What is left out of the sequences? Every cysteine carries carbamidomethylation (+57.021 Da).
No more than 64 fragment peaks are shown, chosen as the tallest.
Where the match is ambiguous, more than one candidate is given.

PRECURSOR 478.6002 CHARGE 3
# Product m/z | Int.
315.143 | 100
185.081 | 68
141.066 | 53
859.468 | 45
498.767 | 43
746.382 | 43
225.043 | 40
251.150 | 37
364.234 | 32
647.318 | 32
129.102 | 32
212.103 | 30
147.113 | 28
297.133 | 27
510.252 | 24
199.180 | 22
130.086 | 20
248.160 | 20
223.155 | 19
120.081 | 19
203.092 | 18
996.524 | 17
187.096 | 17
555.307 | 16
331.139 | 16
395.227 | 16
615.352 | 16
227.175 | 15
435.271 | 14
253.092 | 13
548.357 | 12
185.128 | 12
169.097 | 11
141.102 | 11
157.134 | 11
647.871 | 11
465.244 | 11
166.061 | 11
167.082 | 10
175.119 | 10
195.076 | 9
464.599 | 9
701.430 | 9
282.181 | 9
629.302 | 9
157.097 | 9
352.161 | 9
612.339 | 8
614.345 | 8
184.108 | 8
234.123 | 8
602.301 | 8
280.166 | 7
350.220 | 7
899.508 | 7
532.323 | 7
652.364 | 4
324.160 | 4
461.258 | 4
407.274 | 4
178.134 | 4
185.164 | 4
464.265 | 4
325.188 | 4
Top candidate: (carb)-PALLHLVHDFTK
Conf.: almost certain
Mods: carbamylation on the N-terminus
Elemental formula: C67H104N18O17
Calculated monoisotopic mass: 1432.7827 Da
Precursor mass error: -2.7 ppm
Protein match: Solute carrier family 12 member 2 (SLC12A2, P55011)
Organism: Homo sapiens
Precursor neutral mass: 1432.779 Da
Order taken from the database: none
Peaks accounted for:
ion	m/z
imm(F)	120.081
y1-H2O	129.102
y1-NH3	130.086
b1	141.066
y1	147.113
a2	184.108
b2	212.103
y2	248.160
y5^2	324.160
b3	325.188
internal-HLV	350.220
internal-VHD	352.161
internal-LLH	364.234
y3	395.227
internal-ALLH	435.271
internal-LVHD	465.244
y8^2	498.767
y4	510.252
y9^2	555.307
y5-H2O	629.302
y5	647.318
y6	746.382
y7	859.468
y8	996.524

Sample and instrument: Sampled organism(s): Homo sapiens. The sample: run type: fraction series; strain: HEK293; material: cells; dose: 250 µg peptide; fraction: 05. Digestion of the proteins employed trypsin. Peptides were fragmented with HCD.